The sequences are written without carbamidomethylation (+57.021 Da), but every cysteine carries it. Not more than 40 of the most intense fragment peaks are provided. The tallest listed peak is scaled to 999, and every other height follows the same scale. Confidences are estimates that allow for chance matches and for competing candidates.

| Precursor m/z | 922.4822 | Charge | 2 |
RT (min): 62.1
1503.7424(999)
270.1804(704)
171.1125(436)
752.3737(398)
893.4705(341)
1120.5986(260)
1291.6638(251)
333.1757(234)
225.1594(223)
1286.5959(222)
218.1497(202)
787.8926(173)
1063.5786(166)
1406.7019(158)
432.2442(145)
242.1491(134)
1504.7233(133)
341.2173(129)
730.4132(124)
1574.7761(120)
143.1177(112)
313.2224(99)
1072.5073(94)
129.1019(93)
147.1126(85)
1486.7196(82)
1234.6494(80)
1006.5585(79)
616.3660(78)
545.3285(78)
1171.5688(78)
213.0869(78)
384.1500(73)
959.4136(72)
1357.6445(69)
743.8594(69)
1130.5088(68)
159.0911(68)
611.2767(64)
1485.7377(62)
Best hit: VAVAPDGNGGIYNALVDAK
Posterior probability: 99%
Not ruled out: -
Molecular formula: C81H130N22O27 | Calculated monoisotopic mass: 1842.9476 Da | Matched intensity: 82% | Bond coverage: 16 of 18 | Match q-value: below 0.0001 | From protein: UDP-N-acetylglucosamine diphosphorylase (SMACR_12608, A0A8S9A7S6) | Position in protein: 225-243 | Protein's organism: Sordaria macrospora | Stretches of unproven order: V1-A2, P5-D6
Labelled peaks: 147.1126 (y1), 218.1497 (y2), 333.1757 (y3), 432.2442 (y4), 545.3285 (y5), 616.3660 (y6), 730.4132 (y7), 893.4705 (y8), 1006.5585 (y9), 1063.5786 (y10), 1120.5986 (y11), 1234.6494 (y12), 1291.6638 (y13), 1503.7424 (y15), 752.3737 (y15++), 1574.7761 (y16), 787.8926 (y16++), 171.1125 (b2), 270.1804 (b3), 341.2173 (b4), 129.1019 (y1-H2O), 1485.7377 (y15-H2O), 1486.7196 (y15-NH3), 743.8594 (y15-NH3++), 143.1177 (a2), 313.2224 (a4), 213.0869 (int. PD), 242.1491 (int. AVA), 384.1500 (int. PDGN)

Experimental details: This sample is of Sordaria macrospora origin. Conditions of this sample: strain: R19027 (wild type); genotype: wild type; genome: PRJNA391581; material: mycelium; time: 7 days; medium: BMM liquid medium; method: trypsin digestion, pH 8. Protease for the digest: trypsin.